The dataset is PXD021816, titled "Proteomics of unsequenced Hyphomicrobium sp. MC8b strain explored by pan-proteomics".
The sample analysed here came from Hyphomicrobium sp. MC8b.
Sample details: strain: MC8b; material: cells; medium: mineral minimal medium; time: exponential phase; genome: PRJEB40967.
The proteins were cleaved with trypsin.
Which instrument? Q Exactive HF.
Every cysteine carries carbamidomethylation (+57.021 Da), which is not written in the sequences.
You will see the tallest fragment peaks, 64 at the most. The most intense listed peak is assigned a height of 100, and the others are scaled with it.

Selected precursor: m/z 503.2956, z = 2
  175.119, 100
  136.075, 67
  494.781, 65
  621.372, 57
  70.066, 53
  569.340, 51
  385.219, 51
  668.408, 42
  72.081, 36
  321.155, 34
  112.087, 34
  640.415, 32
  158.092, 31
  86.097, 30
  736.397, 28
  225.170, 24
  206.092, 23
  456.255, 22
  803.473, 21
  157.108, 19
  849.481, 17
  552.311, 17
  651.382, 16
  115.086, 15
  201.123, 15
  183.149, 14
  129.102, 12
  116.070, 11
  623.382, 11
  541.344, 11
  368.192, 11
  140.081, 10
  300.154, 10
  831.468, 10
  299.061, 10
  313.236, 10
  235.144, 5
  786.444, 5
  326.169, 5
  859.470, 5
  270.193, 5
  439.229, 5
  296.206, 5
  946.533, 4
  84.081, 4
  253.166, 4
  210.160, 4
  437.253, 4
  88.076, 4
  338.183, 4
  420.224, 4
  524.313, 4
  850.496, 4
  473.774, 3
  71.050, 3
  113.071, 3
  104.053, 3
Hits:
* RLDALVYR, probability 0.99
Chemical formula: C45H76N14O12
Calculated mass: 1004.5767 Da
Precursor error: -0.1 ppm
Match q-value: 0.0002
Stretches of unproven order: none
Assignments: 175.119: y1+ +R, 338.183: y2+ +Y, 437.253: y3+ +V, 621.372: y5+ +AL, 736.397: y6+ +D, 849.481: y7+ +L, 270.193: b2+ +RL, 385.219: b3+ +D, 456.255: b4+ +A, 569.340: b5+ +L, 668.408: b6+ +V, 831.468: b7+ +Y, 157.108: y1-H2O+, 158.092: y1-NH3+, 321.155: y2-NH3+, 420.224: y3-NH3+, 253.166: b2-NH3+, 368.192: b3-NH3+, 439.229: b4-NH3+, 552.311: b5-NH3+, 651.382: b6-NH3+, 541.344: a5+, 640.415: a6+, 803.473: a7+, 494.781: parent-NH3++, 300.154: int. LDA, 72.081: V immonium, 86.097: L/I immonium, 112.087: R-NH3 immonium, 136.075: Y immonium